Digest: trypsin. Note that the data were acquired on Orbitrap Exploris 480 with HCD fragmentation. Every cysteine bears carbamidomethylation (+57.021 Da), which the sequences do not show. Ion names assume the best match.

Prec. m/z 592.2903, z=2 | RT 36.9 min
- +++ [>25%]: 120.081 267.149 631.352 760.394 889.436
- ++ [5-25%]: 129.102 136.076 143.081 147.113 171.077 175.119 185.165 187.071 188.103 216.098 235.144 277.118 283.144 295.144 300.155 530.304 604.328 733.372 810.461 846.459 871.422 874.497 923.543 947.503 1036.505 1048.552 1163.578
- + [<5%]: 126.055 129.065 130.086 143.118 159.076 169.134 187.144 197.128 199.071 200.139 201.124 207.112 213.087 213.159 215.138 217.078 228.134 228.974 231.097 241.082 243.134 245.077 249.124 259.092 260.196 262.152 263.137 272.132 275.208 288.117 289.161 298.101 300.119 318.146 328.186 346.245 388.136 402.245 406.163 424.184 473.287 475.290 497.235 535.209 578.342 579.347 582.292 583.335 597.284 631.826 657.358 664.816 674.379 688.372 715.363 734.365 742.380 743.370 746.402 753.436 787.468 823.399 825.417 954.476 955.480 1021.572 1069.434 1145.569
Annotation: 120.081 imm F | 889.436 y8 | 267.149 a2 | 760.394 y7 | 631.352 y6 | 530.304 y5 | 295.144 b2 | 1036.505 y9 | 871.422 y8-H2O | 175.119 y1 | 277.118 int. FE | 742.380 y7-H2O | 249.124 int. FE-CO | 159.076 int. TG | 259.092 int. EE | 129.065 int. GA | 289.161 y2 | 272.132 y2-NH3 | 200.139 int. IN-CO | 241.082 int. EE-H2O | 424.184 b3 | 402.245 y3 | 743.370 y7-NH3 | 473.287 y4 | 213.087 int. ET-H2O | 288.117 int. ETG | 228.134 int. IN | 406.163 int. FEE | 231.097 int. ET
Plausible peptides:
- FFEETGAINR: 0.99
Modifications: none; Precursor mass error: -0.8 ppm; Intensity explained: 53%; Bond coverage: 9 of 9; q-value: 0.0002; Observed mass: 1182.566 Da
Apparently also in the isolation window: NTGELVDTTIEEEAKK, charge 3, m/z 592.97; its peaks: 147.113 y1 | 216.098 b2 | 275.208 y2 | 346.245 y3 | 475.290 y4 | 604.328 y5 | 733.372 y6 | 846.459 y7 | 947.503 y8 | 1048.552 y9 | 1163.578 y10